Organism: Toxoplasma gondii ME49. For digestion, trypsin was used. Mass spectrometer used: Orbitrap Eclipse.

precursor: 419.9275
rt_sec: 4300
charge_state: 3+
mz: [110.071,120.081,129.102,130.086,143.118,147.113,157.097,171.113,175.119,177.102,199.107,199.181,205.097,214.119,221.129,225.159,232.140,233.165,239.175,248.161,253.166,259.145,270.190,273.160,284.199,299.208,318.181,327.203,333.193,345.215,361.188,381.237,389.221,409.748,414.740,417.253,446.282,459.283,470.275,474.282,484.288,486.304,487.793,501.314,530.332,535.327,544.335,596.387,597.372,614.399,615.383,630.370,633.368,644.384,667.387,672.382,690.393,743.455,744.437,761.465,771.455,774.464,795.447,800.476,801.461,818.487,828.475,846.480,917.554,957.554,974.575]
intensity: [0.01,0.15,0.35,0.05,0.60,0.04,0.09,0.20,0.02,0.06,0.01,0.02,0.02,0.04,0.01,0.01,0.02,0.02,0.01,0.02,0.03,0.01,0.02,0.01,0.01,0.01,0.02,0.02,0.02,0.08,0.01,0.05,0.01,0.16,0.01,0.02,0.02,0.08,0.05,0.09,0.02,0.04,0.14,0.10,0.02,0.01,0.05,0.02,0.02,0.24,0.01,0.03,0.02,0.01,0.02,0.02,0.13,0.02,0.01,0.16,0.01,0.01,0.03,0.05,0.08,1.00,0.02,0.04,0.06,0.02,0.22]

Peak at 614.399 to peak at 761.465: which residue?
Gap 147.066: phenylalanine (F), residue mass 147.068.

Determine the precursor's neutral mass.
1256.761 Da = 3 × (m/z − 1.00728).

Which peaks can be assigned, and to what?
147.113,y1
248.161,y2
345.215,y3
501.314,y4
614.399,y5
761.465,y6
381.237,y6²⁺
818.487,y7
409.748,y7²⁺
917.554,y8
459.283,y8²⁺
974.575,y9
487.793,y9²⁺
544.335,y10²⁺
171.113,b2
284.199,b3
129.102,y1-H2O
130.086,y1-NH3
327.203,y3-H2O
484.288,y4-NH3
596.387,y5-H2O
597.372,y5-NH3
743.455,y6-H2O
744.437,y6-NH3
800.476,y7-H2O
801.461,y7-NH3
957.554,y9-NH3
535.327,y10-H2O²⁺
143.118,a2
157.097,internal GV
177.102,internal GF-CO
199.107,internal PT
205.097,internal GF
214.119,internal GVG
270.190,internal LR
318.181,internal GFL
361.188,internal GVGF
417.253,internal VGFL
474.282,internal GFLR
120.081,imm. F

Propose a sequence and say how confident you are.
  GLLGVGFLRPTK (near certain)